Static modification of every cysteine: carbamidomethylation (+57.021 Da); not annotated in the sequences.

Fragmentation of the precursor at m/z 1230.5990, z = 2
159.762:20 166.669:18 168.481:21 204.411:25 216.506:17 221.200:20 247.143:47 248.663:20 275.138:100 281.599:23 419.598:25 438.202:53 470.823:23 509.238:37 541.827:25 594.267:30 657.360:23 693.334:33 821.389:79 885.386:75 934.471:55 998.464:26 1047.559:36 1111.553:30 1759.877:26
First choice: (+26)-TFYAQGQTGQQLLLGAYSAM(ox)NR [low]
Peak assignments: 275.138 b2; 821.389 y8-CH4SO; 885.386 y8; 934.471 y9-CH4SO; 438.202 b3; 247.143 a2; 509.238 b4; 1047.559 y10-CH4SO; 693.334 y6-CH4SO; 594.267 y5; 1111.553 y10; 998.464 y9

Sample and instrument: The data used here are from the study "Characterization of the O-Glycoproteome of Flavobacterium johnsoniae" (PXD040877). The sample was prepared from Flavobacterium johnsoniae UW101. Sample conditions: strain: UW101; extract: SDS-PAGE gel bands, trypsin digest. The protein sample was treated with trypsin for digestion. The experiment used Orbitrap Fusion Lumos as its mass spectrometer.